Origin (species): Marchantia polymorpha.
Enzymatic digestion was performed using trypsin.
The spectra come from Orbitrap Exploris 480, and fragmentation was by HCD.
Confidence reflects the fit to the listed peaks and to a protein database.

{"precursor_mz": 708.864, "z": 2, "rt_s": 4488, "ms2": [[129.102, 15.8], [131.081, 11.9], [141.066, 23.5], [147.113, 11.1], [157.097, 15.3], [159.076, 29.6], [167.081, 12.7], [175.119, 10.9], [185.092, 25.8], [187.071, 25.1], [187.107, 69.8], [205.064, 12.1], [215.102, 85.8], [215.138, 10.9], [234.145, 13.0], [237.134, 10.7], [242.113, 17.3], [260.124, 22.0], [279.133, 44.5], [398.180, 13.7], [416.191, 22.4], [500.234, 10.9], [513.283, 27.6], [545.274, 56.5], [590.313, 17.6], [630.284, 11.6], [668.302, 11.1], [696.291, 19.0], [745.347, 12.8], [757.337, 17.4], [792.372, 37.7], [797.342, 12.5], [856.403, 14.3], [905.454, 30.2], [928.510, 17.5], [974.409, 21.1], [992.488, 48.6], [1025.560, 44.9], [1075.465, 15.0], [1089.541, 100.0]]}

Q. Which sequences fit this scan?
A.
- DVIPSLSDEQVSK, 99%

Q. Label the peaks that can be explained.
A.
147.11 → y1
234.15 → y2
590.31 → y5
792.37 → y7
905.45 → y8
992.49 → y9
1089.54 → y10
545.27 → y10^2
215.10 → b2
129.10 → y1-H2O
187.11 → a2
157.10 → int PS-CO
167.08 → int PS-H2O
185.09 → int PS
500.23 → int PSLSD

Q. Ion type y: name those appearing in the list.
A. y1, y2, y5, y7, y8, y9 and y10.

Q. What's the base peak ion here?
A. m/z 1089.541 represents y10, namely the last 10 residues (PSLSDEQVSK), charge 1+.

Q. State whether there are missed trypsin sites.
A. No, none.

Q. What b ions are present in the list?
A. b2.